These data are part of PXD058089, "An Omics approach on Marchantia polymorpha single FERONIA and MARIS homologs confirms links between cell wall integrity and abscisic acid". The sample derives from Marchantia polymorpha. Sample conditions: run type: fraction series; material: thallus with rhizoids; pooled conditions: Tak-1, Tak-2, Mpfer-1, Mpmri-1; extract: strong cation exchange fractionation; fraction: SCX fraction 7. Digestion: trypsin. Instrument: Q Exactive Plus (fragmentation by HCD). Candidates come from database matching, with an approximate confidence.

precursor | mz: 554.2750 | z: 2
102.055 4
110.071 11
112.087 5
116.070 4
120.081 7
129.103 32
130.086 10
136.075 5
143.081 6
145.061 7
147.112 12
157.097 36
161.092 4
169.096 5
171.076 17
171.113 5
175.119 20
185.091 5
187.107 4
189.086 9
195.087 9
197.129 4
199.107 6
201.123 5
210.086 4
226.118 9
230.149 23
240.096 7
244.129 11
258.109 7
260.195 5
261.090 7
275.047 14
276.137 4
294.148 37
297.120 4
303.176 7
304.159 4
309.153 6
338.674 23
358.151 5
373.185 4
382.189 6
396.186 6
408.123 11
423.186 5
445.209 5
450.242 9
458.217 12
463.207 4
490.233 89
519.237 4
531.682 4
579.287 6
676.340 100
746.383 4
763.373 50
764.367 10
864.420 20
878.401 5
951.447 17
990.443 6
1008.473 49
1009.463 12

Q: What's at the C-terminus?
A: That is arginine (R).

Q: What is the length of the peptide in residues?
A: The peptide has 10 residues.

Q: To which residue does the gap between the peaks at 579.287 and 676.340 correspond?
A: For a gap of 97.053, the match is proline (P), with residue mass 97.053.

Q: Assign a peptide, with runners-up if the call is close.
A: VGSTSPEFQR (prob. 99%)

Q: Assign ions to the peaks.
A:
mz,ion
102.055,imm(E)
112.087,imm(R-NH3)
120.081,imm(F)
129.103,a2
145.061,internal GS
157.097,b2
161.092,internal ST-CO
171.076,internal ST-H2O
175.119,y1
185.091,internal SP
189.086,internal ST
226.118,b3-H2O
244.129,b3
303.176,y2
338.674,y5++
373.185,y6-H2O++
382.189,y6++
450.242,y3
579.287,y4
676.340,y5
763.373,y6
864.420,y7
951.447,y8
1008.473,y9

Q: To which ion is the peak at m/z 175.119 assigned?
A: What appears at m/z 175.119 is y1, namely the last residue (R), charge 1+.